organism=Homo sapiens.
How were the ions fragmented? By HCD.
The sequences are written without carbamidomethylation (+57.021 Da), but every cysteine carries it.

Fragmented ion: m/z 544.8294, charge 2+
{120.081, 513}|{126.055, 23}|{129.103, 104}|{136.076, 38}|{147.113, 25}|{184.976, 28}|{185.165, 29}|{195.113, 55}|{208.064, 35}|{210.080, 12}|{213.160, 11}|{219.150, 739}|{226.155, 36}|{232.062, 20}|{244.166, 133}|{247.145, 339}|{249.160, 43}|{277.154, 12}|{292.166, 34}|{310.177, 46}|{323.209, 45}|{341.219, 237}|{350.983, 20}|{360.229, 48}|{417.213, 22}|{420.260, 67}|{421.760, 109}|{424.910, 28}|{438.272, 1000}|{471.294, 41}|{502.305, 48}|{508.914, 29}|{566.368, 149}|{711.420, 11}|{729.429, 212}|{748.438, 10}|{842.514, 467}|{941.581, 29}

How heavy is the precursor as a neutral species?
Using (m/z − 1.00728) × 2, the mass is 1087.644 Da.

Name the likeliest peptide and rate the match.
FVLYKPPPK - 0.99

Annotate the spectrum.
147.11 (y1 +K), 244.17 (y2 +P), 341.22 (y3 +P), 438.27 (y4 +P), 566.37 (y5 +K), 729.43 (y6 +Y), 842.51 (y7 +L), 421.76 (y7++), 941.58 (y8 +V), 471.29 (y8++), 247.15 (b2 +FV), 360.23 (b3 +L), 748.44 (b6 +YKP), 129.10 (y1-H2O), 226.16 (y2-H2O), 323.21 (y3-H2O), 420.26 (y4-H2O), 219.15 (a2), 185.17 (internal-VL-CO), 195.11 (internal-PP), 213.16 (internal-VL), 249.16 (internal-LY-CO), 277.15 (internal-LY), 292.17 (internal-YK), 502.31 (internal-LYKP), 120.08 (Imm-F), 136.08 (Imm-Y)

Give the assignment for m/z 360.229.
Peak m/z 360.229 -> b3: the first 3 residues (FVL), charge 1+.

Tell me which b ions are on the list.
b2, b3 and b6.